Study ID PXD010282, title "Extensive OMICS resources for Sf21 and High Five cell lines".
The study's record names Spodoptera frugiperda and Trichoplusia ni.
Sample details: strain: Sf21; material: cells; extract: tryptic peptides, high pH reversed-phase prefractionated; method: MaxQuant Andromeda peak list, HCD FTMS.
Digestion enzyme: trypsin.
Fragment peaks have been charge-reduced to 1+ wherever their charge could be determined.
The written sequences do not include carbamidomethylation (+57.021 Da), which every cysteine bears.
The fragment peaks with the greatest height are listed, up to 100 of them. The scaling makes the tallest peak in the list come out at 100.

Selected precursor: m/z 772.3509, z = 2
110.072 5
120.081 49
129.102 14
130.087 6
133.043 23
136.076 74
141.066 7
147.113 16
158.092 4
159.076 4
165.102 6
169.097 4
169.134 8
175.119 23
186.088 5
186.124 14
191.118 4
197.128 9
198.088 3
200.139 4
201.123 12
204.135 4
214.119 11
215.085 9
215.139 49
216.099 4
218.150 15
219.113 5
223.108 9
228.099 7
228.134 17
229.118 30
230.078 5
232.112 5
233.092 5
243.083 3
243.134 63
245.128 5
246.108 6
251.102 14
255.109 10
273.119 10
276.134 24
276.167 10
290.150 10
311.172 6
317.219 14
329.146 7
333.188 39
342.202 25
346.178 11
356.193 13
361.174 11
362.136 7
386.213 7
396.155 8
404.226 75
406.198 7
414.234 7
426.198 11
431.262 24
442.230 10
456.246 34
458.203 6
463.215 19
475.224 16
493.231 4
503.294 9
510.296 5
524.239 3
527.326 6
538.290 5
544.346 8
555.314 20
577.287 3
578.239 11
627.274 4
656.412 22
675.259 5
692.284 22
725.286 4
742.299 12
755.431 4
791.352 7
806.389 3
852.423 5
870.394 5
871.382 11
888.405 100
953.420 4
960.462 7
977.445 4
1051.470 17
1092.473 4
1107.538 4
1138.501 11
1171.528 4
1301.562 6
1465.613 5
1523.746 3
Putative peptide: LEYSYPVNDSNDK (prob. 99%)
Mods: none | Elemental formula: C67H98N16O26 | Precursor error: +2.2 ppm
Ion assignments: 147.113 = y1, 463.215 = y4, 578.239 = y5, 692.284 = y6, 791.352 = y7, 888.405 = y8, 1051.470 = y9, 1138.501 = y10, 1301.562 = y11, 243.134 = b2, 406.198 = b3, 493.231 = b4, 129.102 = y1-H2O, 130.087 = y1-NH3, 675.259 = y6-NH3, 870.394 = y8-H2O, 871.382 = y8-NH3, 475.224 = b4-H2O, 215.139 = a2, 311.172 = internal PVN, 329.146 = internal VND, 426.198 = internal PVND, 627.274 = internal PVNDSN, 136.076 = Y immonium